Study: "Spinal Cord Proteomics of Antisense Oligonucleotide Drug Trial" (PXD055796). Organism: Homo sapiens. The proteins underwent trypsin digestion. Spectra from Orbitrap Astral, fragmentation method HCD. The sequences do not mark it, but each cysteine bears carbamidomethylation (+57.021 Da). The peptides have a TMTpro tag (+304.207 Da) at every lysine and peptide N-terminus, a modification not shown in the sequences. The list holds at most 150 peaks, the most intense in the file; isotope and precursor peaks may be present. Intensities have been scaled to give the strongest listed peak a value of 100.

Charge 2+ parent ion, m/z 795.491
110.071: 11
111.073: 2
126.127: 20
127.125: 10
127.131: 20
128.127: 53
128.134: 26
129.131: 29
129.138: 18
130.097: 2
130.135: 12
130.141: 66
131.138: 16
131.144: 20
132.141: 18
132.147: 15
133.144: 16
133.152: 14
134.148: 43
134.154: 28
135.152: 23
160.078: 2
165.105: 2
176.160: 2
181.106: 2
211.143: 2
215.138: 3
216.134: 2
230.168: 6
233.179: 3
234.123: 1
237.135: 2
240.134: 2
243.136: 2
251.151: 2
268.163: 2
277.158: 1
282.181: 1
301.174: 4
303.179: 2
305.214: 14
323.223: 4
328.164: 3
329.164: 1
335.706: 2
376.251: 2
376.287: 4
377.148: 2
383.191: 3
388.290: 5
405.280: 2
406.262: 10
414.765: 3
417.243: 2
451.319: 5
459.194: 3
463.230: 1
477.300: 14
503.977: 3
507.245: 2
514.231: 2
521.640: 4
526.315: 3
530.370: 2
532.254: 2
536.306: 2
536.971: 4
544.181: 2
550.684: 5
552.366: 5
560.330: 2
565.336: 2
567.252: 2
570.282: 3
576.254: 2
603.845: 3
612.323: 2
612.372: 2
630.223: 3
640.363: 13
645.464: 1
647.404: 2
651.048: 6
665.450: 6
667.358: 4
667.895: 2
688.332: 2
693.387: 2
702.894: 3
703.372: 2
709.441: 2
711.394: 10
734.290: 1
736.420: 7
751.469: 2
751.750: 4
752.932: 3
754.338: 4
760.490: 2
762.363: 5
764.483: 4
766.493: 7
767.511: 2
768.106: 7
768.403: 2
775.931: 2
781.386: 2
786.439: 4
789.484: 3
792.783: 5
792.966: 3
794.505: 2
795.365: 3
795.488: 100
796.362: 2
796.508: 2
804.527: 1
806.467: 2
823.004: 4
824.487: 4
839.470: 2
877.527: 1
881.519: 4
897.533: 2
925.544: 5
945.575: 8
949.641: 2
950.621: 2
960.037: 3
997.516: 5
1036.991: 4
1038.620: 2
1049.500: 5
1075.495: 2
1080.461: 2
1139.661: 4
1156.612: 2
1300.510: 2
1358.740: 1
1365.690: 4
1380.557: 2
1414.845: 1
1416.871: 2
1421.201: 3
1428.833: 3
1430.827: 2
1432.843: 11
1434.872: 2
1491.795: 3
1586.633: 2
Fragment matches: prec 2+ = 795.488, reporter = 130.141, reporter = 128.127, reporter = 134.148, reporter = 129.131, reporter = 134.154, reporter = 128.134, reporter = 135.152, reporter = 127.131, reporter = 126.127, reporter = 131.144, reporter = 132.141, reporter = 129.138, reporter = 133.144, reporter = 131.138, reporter = 132.147, b2 = 477.300, intact tag = 305.214, reporter = 133.152, b3 = 640.363, reporter = 130.135, reporter = 127.125, b4 = 711.394, b1 = 406.262, y4 = 766.493, y3 = 665.450, y1 = 451.319, y2 = 552.366, b6 = 925.544, b5 = 824.487, b8 = 1139.661, b4-H2O = 693.387, a3 = 612.372, y6 = 950.621, b7 = 1038.620, b5-H2O = 806.467, a6 = 897.533
Candidates:
1) TAYALTLTK: 99%
Mods: only the fixed ones
Formula: C61[13C]14H126N12[15N]4O20
Calculated monoisotopic mass: 1588.9685 Da
Bonds covered: 8 of 8
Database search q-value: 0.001
Peptide ends: one end was not made by the enzyme
Stretches of unproven order: none